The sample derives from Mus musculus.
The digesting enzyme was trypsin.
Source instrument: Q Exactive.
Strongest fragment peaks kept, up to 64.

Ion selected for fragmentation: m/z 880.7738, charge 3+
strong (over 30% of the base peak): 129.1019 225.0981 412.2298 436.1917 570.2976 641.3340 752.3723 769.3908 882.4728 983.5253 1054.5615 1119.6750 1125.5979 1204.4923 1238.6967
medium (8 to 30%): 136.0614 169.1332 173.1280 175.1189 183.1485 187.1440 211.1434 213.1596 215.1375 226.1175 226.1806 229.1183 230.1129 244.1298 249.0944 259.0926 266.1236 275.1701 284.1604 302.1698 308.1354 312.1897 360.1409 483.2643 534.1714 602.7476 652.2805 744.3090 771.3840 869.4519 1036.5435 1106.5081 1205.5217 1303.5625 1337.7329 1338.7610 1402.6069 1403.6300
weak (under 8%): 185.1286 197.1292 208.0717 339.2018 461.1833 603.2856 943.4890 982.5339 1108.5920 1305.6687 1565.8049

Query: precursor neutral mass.
(m/z − 1.00728) × 3 = 2639.300 Da.

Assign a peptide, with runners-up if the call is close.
{"SHT(ph)QPITTEEVVIAATLQASAHQK": "very strong, 98%"}

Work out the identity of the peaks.
  129.1019 y1-H2O
  183.1485 int. PI-CO
  185.1286 int. IA
  187.1440 int. IT-CO
  197.1292 int. IT-H2O
  211.1434 int. PI
  213.1596 int. VI
  215.1375 int. IT
  225.0981 b2
  226.1175 int. QP
  229.1183 int. EV
  230.1129 int. ASA
  244.1298 int. AAT
  259.0926 int. EE
  266.1236 int. HQ
  275.1701 y2
  308.1354 b3-H3PO4
  312.1897 int. PIT
  339.2018 int. QPI
  360.1409 int. TEE
  412.2298 y3
  436.1917 b4-H3PO4
  461.1833 int. TTEE
  483.2643 y4
  534.1714 b4
  570.2976 y5
  602.7476 b10^2
  603.2856 b11-H3PO4^2
  641.3340 y6
  652.2805 b11^2
  744.3090 b6
  752.3723 y7-NH3
  769.3908 y7
  882.4728 y8
  983.5253 y9
  1036.5435 y10-H2O
  1054.5615 y10
  1106.5081 b10-H3PO4
  1108.5920 y11-NH3
  1125.5979 y11
  1204.4923 b10
  1238.6967 y12
  1303.5625 b11
  1337.7329 y13
  1402.6069 b12